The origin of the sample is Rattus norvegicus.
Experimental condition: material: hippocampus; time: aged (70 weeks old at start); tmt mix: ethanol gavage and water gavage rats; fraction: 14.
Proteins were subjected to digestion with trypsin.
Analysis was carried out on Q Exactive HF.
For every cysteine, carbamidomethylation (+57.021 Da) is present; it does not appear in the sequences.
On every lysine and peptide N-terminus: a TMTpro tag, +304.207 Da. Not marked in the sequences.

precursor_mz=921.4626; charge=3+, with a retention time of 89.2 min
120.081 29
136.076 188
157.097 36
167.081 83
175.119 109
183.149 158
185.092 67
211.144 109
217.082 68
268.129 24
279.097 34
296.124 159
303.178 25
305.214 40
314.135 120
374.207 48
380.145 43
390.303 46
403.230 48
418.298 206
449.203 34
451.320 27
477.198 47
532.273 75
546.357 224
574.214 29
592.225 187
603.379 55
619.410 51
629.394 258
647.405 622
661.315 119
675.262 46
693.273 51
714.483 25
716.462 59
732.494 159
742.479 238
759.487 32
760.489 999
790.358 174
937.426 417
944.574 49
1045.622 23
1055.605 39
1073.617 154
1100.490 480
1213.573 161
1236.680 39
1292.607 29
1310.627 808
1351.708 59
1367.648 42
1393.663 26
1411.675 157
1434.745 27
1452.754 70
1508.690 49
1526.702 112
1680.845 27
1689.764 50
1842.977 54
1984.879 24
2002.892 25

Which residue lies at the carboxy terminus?
Arginine [R].

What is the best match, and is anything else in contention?
IQTLPSEYDTPLYFEEEEVR - 99%

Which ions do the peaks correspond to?
b4 760.489 | y10 1310.627 | b3 647.405 | y8 1100.490 | y7 937.426 | b3-18 629.394 | b4-18 742.479 | b2 546.357 | b1 418.298 | imm Y 136.076 | internal-PSEYD 592.225 | y6 790.358 | y9 1213.573 | a4 732.494 | internal-PSE-18 296.124 | internal-LP-28 183.149 | y11 1411.675 | b7 1073.617 | internal-PSE 314.135 | y5 661.315 | y12 1526.702 | y1 175.119 | internal-LP 211.144 | internal-PS-18 167.081 | y4 532.273 | b10 1452.754 | internal-SE 217.082 | internal-PS 185.092 | b9 1351.708 | internal-PSEYDT 693.273 | a3 619.410 | y13 1689.764 | b6 944.574 | y12-18 1508.690 | y3 403.230 | internal-PLY 374.207 | internal-PSEY 477.198 | a1 390.303 | internal-SEY 380.145 | cleaved tag 305.214 | b7-18 1055.605 | b8 1236.680 | internal-PS-28 157.097 | internal-YD 279.097 | imm F 120.081 | y10-18 1292.607 | b10-18 1434.745 | y11-18 1393.663 | y16 2002.892 | y16-18 1984.879 | a7 1045.622

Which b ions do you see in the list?
b1, b2, b3, b4, b6, b7, b8, b9 and b10.

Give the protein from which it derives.
Actin-histidine N-methyltransferase (Setd3, G3V6U9), residues 176 to 195.